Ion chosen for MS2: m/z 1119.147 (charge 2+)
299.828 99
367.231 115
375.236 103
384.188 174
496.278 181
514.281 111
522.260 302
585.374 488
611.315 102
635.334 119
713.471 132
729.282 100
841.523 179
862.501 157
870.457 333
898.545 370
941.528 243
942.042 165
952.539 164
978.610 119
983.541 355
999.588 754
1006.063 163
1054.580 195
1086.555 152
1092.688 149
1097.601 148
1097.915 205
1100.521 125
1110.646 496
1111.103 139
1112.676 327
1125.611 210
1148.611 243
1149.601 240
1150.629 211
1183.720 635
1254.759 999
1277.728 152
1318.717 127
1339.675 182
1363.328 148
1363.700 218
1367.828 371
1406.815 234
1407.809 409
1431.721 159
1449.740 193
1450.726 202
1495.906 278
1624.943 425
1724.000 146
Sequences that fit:
#1 ILESAVEQLAAITGQKPIVTR, firm
PTMs: none
Molecular formula: C99H173N27O31
Calculated mass: 2236.2791 Da
Cleavages seen: 15 of 20
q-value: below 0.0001
From protein: Large ribosomal subunit protein uL5 (rplE, Q1D763)
Order not shown by the fragments: S4-A5, P17-I18, V19-R21
Labelled peaks:
375.236: y3
585.374: y5
713.471: y6
841.523: y7
898.545: y8
999.588: y9
1112.676: y10
1183.720: y11
1254.759: y12
1367.828: y13
1495.906: y14
1624.943: y15
1724.000: y16
862.501: y16 2+
941.528: y18 2+
1006.063: y19 2+
514.281: b5
870.457: b8
983.541: b9
1054.580: b10
1125.611: b11
496.278: b5-H2O
1110.646: parent-NH3 2+

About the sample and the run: Sample organism: Myxococcus xanthus DK 1622. The proteins were cleaved with trypsin. Setup: Orbitrap Exploris 480, HCD.